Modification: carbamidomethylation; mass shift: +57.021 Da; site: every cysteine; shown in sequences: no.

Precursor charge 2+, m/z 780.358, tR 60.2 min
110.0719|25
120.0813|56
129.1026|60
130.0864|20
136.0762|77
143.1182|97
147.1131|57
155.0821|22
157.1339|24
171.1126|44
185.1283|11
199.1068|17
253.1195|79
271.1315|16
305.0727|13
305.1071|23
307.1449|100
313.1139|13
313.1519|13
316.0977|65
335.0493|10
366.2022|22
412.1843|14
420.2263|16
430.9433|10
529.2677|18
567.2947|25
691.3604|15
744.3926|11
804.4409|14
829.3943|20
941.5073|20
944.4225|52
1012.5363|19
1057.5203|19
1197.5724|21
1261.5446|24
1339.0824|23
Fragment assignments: y1 (147.1131), y2 (307.1449), y3 (420.2263), y4 (567.2947), y6 (829.3943), y7 (944.4225), y8 (1057.5203), y10 (1261.5446), b2 (171.1126), y1-H2O (129.1026), y1-NH3 (130.0864), a2 (143.1182), imm. F (120.0813)
Matches:
- AVQGM(ox)LDFDFICK [probable, 90%]
Molecular formula: C69H106N16O21S2; Bonds covered: 9 of 12; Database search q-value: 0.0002; Protein match: ATP citrate synthase (acl1, A0A8S8ZNB4); Species: Sordaria macrospora; Residues the ladder does not order: A1-V2, G4-M5, F8-D9

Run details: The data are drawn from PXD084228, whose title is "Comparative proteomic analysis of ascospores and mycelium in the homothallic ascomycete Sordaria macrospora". The sample was prepared from Sordaria macrospora. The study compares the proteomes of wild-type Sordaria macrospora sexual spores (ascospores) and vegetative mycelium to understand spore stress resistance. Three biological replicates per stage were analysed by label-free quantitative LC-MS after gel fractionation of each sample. Conditions of this sample: genotype: wild type; medium: SWG medium. Digested with trypsin. The mass spectrometer used was Q Exactive HF, with HCD as the fragmentation method.